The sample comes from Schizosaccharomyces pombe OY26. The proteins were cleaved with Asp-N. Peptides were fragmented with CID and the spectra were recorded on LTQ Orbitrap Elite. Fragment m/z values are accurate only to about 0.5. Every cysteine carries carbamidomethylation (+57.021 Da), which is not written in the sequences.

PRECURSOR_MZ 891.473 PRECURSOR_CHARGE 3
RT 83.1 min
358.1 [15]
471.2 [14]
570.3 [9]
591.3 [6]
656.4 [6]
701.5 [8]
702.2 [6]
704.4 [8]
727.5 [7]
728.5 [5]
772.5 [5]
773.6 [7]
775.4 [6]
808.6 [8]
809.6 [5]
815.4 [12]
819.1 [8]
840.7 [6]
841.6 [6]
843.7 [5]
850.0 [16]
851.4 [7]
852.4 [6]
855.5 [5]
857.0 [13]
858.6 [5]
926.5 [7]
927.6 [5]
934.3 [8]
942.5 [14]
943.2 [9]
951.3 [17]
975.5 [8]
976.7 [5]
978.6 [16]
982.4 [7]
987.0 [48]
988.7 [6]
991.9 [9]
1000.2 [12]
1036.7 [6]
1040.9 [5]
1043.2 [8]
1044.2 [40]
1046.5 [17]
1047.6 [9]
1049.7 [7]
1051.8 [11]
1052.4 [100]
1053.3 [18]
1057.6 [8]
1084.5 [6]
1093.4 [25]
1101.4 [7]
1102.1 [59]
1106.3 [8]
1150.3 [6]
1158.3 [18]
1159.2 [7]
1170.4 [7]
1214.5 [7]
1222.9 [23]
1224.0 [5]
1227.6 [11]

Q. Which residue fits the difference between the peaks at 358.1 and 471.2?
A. The gap comes to 113.1. The residue that fits is leucine or isoleucine (L/I), residue mass 113.1.

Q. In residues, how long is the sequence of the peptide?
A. Length: 25 residues.

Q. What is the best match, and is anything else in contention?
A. DIELVMAQANVSRAKAVTALKENNS - very high

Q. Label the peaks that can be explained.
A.
b3: 358.1
b4: 471.2
b5: 570.3
y5: 591.3
y6: 704.4
b7: 772.5
y7: 775.4
y16++: 851.4
y18-NH3++ or y18-H2O++: 942.5
y18++: 951.3
y9: 975.5
y9 13C: 976.7
y19++: 987.0
y10: 1046.5
y10 13C: 1047.6
y20++: 1052.4
y22++: 1158.3
b22++: 1170.4
y23++: 1222.9
b23++ or y12-H2O: 1227.6

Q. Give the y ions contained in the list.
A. y5, y6, y7, y9, y10, y16, y18, y19, y20, y22 and y23.

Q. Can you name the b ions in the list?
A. b3, b4, b5, b7 and b22.

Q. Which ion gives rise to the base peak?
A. m/z 1052.4 is assigned as y20++, that is, the last 20 residues (MAQANVSRAKAVTALKENNS), charge 2+.

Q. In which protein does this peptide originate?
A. Nascent polypeptide-associated complex subunit alpha (egd2, P87147), residues 138 to 162.